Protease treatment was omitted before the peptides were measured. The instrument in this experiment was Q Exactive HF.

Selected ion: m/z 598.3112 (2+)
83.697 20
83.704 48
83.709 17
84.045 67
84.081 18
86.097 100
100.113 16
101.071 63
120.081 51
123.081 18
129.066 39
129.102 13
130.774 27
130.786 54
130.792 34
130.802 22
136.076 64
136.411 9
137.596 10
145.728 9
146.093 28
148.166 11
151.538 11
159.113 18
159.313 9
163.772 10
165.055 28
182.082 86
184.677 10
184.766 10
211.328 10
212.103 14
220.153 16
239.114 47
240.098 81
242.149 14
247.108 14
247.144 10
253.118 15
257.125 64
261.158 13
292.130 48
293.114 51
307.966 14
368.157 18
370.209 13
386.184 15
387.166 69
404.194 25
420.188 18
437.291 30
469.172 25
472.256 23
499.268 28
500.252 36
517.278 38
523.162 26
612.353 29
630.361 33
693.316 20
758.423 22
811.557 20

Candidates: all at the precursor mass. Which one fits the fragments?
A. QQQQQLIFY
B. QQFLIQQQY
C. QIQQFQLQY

It's B: QQFLIQQQY.

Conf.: secure
Fragment matches: imm(Q-NH3) at 84.045 | imm(L/I) at 86.097 | a1 at 101.071 | imm(F) at 120.081 | imm(Y) at 136.076 | y1 at 182.082 | b2-H2O at 239.114 | b2-NH3 at 240.098 | int(IQ) at 242.149 | b2 at 257.125 | int(FL) at 261.158 | y2-H2O at 292.130 | y2-NH3 at 293.114 | int(IQQ) at 370.209 | b3-H2O at 386.184 | b3-NH3 at 387.166 | b3 at 404.194 | y3-H2O at 420.188 | b4-H2O at 499.268 | b4-NH3 at 500.252 | b4 at 517.278 | b5-H2O at 612.353 | b5 at 630.361 | b6 at 758.423